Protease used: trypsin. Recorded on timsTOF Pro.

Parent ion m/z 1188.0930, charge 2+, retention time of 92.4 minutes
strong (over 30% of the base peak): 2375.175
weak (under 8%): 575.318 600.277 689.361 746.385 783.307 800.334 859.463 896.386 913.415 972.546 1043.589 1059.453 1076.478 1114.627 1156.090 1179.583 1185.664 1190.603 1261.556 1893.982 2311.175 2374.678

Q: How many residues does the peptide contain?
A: The peptide has 22 residues.

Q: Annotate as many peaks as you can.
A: 575.32 [y5], 689.36 [y6], 746.39 [y7], 859.46 [y8], 972.55 [y9], 1043.59 [y10], 1114.63 [y11], 1185.66 [y12], 1893.98 [y18], 800.33 [b7], 913.42 [b8], 1076.48 [b9], 1261.56 [b11], 783.31 [b7-17], 896.39 [b8-17], 1059.45 [b9-17], 1156.09 [p-64^2], 1179.58 [p-17^2], 2375.18 [p]

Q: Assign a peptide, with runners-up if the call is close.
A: YFGNFGNLYNAAAILGNPM[+15.9949]IAK
Estimated probability: 0.99

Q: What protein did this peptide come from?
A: Hemoglobin beta embryonic-1.1 (LOC116059737, A0A8C9WZA4, Sander lucioperca), residues 42 to 63.

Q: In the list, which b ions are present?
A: b7, b8, b9 and b11.

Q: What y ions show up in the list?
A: y5, y6, y7, y8, y9, y10, y11, y12 and y18.